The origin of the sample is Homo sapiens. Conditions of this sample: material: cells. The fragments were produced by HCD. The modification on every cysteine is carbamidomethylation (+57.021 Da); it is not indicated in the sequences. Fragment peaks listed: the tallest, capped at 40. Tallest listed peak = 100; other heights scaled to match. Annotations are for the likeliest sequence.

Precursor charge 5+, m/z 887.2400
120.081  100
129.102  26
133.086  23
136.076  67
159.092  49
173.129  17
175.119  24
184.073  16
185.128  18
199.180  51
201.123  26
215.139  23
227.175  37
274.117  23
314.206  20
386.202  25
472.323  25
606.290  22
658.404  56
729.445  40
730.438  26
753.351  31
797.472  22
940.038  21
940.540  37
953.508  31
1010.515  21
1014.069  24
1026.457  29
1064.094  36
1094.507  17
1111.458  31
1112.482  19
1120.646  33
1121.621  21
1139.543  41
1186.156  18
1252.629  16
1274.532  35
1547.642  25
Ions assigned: {"y1 +R": 175.12, "y4 +ALL": 472.32, "y5 +W": 658.40, "y6 +A": 729.45, "y14++": 797.47, "y17++ +GDI": 940.04, "y19++ +TF": 1064.09, "y20++ +L": 1120.65, "y21++ +M": 1186.16, "b9": 1010.52, "F immonium": 120.08, "W immonium": 159.09, "y17++ isotope": 940.54}
Best match: LHQFAQDGLICQDM(+15.99)DCLMLTFGDIPHHAPVLLAWALLR, probability 0.85; or LHQFAQDGLICQDMDCLM(+15.99)LTFGDIPHHAPVLLAWALLR, probability 0.05
Same sequence; the site is what is uncertain.
Mods: oxidation on M14; Chemical formula: C199H307N53O54S4; Intensity explained: 39%; Bond coverage: 10 of 37; From protein: Nucleoporin NUP188 (NUP188, Q5SRE5); Neutral mass: 4431.164 Da; Order taken from the database: L1-L9, I10-L17, T20-F21, G22-I24, P25-L32, A35-L37